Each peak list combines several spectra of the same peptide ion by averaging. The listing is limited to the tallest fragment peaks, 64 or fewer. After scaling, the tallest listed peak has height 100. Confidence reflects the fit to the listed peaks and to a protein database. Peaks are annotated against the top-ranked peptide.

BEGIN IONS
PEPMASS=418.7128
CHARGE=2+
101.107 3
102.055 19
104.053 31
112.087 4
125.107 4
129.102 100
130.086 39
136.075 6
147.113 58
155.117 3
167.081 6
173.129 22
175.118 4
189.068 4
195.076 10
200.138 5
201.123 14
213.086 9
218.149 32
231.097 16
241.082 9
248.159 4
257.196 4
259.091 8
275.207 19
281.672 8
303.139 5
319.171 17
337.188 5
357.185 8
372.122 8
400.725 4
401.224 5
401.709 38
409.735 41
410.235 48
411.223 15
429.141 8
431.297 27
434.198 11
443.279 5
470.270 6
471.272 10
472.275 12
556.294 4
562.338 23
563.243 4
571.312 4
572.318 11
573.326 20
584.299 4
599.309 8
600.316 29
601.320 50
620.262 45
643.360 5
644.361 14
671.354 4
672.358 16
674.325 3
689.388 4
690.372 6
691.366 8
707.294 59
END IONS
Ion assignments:
147.113	y1 +K
275.207	y2 +K
431.297	y4 +GV
259.091	b2 +EE
129.102	y1-H2O
130.086	y1-NH3
257.196	y2-H2O
689.388	y6-H2O
690.372	y6-NH3
241.082	b2-H2O
102.055	a1
231.097	a2
101.107	imm K
104.053	imm M
Call: EEM[Oxidation]GVKK 0.99
Cleavages seen: 4 of 6
Protein: Isocitrate dehydrogenase [NADP] (icd, P08200)
Position in protein: 181-187
Organism: Escherichia coli

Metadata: The sample was obtained from Escherichia coli. Fragmentation was done with HCD.